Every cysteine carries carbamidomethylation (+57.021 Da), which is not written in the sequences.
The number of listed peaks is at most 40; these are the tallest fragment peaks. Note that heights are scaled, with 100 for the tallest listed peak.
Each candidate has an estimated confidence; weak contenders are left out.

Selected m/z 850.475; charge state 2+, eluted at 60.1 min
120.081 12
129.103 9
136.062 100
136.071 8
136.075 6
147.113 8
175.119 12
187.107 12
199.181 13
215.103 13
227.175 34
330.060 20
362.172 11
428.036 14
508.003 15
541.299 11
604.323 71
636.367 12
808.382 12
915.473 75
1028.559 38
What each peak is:
175.119: y_1
604.323: y_5
915.473: y_8
1028.559: y_9
227.175: b_2
199.181: a_2
187.107: SV internal
215.103: VD internal
Best match: ILATSSVIPVDGLCVR
Certainty: 90%
Alternative assignments: -
Mods: only the fixed ones
Calculated mass: 1698.9338 Da
Share of listed intensity explained: 53%
Cleavages seen: 5 of 15
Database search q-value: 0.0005
Observed mass: 1698.935 Da
Order not shown by the fragments: A3-V7, P9-D11, G12-V15

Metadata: Sample organism: Klebsiella pneumoniae. Sample details: extract: phosphopeptide enrichment. The protein sample was treated with trypsin for digestion. Instrument of acquisition: TripleTOF 5600.